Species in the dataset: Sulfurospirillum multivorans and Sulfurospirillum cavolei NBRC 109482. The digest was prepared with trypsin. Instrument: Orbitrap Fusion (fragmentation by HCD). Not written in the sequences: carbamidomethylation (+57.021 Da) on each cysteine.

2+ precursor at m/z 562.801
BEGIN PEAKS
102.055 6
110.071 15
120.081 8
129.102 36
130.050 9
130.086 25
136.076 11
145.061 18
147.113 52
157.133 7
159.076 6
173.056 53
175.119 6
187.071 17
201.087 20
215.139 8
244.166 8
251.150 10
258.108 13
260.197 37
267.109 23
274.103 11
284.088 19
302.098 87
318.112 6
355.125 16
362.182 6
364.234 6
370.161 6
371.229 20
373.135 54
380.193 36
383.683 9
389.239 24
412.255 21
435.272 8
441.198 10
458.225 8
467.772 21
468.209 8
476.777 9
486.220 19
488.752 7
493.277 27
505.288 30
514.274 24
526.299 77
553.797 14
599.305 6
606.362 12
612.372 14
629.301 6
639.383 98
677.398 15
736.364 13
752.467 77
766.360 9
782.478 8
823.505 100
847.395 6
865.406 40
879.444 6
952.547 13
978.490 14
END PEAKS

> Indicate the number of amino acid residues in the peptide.
Number of residues: 10.

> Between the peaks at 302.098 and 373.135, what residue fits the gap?
It works out to 71.037, which fits alanine (A) (residue mass 71.037).

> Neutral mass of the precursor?
1123.587 Da = 2 × (m/z − 1.00728).

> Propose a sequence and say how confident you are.
DGEALLHEIK
Posterior probability: 99%
Could also be: none

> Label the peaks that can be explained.
147.113: y1 +K
260.197: y2 +I
389.239: y3 +E
526.299: y4 +H
639.383: y5 +L
752.467: y6 +L
823.505: y7 +A
412.255: y7^2+
952.547: y8 +E
476.777: y8^2+
505.288: y9^2+ +G
173.056: b2 +DG
302.098: b3 +E
373.135: b4 +A
486.220: b5 +L
599.305: b6 +L
736.364: b7 +H
865.406: b8 +E
978.490: b9 +I
129.102: y1-H2O
130.086: y1-NH3
371.229: y3-H2O
467.772: y8-H2O^2+
284.088: b3-H2O
355.125: b4-H2O
468.209: b5-H2O
847.395: b8-H2O
145.061: a2
274.103: a3
458.225: a5
553.797: precursor-H2O^2+
159.076: internal GE-CO
187.071: internal GE
201.087: internal EA
251.150: internal LH
258.108: internal GEA
267.109: internal HE
362.182: internal LHE-H2O
364.234: internal LLH
380.193: internal LHE
435.272: internal ALLH
493.277: internal LLHE
102.055: E immonium
110.071: H immonium

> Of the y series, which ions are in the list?
y1, y2, y3, y4, y5, y6, y7, y8 and y9.